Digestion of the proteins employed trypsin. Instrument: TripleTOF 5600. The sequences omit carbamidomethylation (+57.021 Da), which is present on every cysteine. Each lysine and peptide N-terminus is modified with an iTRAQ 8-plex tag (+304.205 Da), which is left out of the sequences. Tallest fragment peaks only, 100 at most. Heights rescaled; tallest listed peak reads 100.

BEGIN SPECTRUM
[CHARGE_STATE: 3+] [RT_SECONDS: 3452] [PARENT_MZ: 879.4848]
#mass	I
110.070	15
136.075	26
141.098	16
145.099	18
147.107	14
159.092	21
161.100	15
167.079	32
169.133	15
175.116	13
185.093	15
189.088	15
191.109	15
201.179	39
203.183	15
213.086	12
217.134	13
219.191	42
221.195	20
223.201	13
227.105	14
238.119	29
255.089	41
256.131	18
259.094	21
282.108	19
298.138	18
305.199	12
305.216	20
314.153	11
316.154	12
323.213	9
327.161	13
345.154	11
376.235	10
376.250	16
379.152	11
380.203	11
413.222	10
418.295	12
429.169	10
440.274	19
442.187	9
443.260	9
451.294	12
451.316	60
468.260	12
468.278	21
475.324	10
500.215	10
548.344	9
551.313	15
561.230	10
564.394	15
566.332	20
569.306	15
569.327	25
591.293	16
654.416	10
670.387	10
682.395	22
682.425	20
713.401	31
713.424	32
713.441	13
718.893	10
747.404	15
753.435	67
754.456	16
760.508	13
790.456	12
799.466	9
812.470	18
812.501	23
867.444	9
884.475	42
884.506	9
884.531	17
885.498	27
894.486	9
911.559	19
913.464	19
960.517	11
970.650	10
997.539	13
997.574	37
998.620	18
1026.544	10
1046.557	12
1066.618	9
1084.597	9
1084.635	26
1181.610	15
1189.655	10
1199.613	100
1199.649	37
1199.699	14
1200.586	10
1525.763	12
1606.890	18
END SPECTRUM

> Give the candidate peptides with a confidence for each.
YTIAMLSDPSAALSVVFDK 99%

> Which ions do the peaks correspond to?
136.075 = imm Y, 440.274 = a(1), 451.316 = y(1), 468.278 = b(1), 548.344 = y(2)-H2O, 551.313 = b(2)-H2O, 569.327 = b(2), 654.416 = a(3), 682.395 = b(3), 713.424 = y(3), 753.435 = b(4), 812.470 = y(4), 884.475 = b(5), 911.559 = y(5), 997.574 = b(6), 1084.597 = b(7), 1181.610 = b(8)-H2O, 1199.613 = b(8), 1525.763 = b(12)

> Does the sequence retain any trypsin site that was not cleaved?
No, none.